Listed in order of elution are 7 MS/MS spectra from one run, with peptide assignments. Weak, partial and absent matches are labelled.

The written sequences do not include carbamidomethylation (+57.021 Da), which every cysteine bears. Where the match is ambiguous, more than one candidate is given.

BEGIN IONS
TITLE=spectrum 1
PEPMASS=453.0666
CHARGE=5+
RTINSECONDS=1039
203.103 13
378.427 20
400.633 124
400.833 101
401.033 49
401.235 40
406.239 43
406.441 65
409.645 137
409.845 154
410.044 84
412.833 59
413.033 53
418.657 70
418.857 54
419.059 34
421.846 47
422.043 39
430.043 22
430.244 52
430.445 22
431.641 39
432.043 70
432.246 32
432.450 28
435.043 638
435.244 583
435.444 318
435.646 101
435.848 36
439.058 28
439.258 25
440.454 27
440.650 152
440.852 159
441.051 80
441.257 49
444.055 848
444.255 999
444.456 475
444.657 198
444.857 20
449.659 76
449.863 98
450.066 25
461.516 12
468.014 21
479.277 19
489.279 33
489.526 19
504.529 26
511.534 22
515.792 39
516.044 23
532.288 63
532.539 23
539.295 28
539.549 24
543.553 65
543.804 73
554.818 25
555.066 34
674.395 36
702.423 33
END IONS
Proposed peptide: no confident match

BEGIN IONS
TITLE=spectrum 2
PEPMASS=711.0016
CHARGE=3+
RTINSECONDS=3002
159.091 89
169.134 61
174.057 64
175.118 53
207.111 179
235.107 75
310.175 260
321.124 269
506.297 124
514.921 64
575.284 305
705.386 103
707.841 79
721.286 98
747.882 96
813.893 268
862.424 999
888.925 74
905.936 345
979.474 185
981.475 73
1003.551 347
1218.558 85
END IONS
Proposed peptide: none found

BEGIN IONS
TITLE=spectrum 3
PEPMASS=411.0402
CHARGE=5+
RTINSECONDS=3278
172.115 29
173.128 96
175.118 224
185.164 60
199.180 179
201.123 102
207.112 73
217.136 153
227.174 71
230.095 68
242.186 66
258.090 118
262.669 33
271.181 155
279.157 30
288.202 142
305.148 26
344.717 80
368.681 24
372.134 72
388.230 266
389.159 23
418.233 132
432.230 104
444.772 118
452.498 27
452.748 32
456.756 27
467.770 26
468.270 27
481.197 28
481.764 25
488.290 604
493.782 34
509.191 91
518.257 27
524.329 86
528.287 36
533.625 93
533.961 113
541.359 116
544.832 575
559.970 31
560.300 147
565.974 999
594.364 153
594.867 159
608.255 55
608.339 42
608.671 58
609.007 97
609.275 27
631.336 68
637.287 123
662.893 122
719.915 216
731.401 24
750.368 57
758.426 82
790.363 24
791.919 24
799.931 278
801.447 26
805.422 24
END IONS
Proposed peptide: no reliable match

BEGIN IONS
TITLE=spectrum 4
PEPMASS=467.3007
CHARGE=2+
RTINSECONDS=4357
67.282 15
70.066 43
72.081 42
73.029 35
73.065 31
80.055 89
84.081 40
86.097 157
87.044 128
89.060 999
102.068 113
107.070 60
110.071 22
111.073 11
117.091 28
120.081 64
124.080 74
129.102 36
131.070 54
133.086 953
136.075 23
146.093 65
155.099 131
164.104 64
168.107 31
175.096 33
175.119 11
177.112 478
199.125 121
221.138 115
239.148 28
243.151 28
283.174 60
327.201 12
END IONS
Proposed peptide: no confident match

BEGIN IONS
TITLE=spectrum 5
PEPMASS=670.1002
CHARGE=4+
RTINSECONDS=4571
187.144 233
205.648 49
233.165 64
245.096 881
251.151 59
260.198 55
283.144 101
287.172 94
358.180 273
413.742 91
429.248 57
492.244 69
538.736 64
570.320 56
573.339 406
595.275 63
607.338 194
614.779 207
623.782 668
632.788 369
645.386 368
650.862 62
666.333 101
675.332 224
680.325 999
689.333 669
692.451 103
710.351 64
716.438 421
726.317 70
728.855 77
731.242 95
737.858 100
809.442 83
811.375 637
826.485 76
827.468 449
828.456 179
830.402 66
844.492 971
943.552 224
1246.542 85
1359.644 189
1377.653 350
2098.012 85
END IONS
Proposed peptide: no reliable match

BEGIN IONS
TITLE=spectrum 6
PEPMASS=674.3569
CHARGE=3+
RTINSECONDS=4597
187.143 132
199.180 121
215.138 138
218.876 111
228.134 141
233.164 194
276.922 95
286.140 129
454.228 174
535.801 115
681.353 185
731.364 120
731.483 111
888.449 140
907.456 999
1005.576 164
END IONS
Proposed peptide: LFGDVVQELLPEYK[GG]EK (55%); alternatively LFGDVVQELLPEYKEK[GG] (5%); alternatively something else (40%)
Localization is not certain.
Labelled peaks (best match): 228.134: int(VQ), 233.164: a2, 454.228: y6++, 681.353: y4, 888.449: b8, 907.456: y6

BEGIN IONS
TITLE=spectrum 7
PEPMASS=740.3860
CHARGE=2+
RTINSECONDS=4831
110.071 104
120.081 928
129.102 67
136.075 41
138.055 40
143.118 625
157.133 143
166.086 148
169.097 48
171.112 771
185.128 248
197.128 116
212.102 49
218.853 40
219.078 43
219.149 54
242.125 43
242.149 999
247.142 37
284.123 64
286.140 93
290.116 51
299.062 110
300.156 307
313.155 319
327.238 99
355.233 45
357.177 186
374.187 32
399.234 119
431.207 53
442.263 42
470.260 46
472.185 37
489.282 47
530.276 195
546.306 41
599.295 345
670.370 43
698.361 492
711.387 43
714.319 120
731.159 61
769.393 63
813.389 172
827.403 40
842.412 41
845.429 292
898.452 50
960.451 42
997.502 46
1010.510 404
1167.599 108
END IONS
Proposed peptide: unidentified

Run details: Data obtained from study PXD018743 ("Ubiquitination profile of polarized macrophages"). The sample under study is from Mus musculus. Digestion protease: trypsin. The instrument in this experiment was Q Exactive; ions were fragmented by HCD.